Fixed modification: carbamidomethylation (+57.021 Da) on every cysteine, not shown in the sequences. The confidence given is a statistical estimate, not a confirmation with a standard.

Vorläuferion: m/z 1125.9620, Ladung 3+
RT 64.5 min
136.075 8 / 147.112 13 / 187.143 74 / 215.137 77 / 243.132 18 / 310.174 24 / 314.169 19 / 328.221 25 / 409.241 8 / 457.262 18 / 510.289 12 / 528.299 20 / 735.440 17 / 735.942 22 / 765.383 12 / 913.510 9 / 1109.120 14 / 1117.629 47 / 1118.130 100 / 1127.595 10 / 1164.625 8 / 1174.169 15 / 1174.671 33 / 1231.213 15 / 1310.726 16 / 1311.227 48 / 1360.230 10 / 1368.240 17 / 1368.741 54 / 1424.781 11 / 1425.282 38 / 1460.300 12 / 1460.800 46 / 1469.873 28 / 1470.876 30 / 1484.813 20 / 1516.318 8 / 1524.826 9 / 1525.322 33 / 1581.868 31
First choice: TLLEALDCILPPTRPTDKPLRLPLQDVYK (prob. 90%)
PTMs: only the fixed ones; Formula: C153H255N39O44S; Monoisotopic mass: 3374.8636 Da; Error: +0.2 ppm; Share of listed intensity explained: 75%; Backbone bonds with an ion: 12 of 28
Ions assigned: imm Y (136.075), y1 (147.112), a2 (187.143), b2 (215.137), internal LE (243.132), y2 (310.174), internal LEA (314.169), b3 (328.221), y3 (409.241), b4 (457.262), b5-H2O (510.289), b5 (528.299), y12++ (735.440), y12++ iso1 (735.942), y19-NH3++ (1109.120), y19++ (1117.629), y19++ iso1 (1118.130), y20++ (1174.169), y20++ iso1 (1174.671), y22++ (1310.726), y22++ iso1 (1311.227), y23++ (1368.240), y24++ (1424.781), y25++ (1460.300), y12 (1469.873), y12 iso1 (1470.876), y26-NH3++ (1516.318), y26++ (1524.826), b27-NH3++ (1525.322)

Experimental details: organism=Homo sapiens. The sample: clinical group: histologically normal; time: fetal; material: liver; extract: basic reversed-phase peptide fractionation; method: basic reversed-phase fractionation, LTQ Orbitrap Elite; fraction: 03. Fragmentation was carried out by HCD.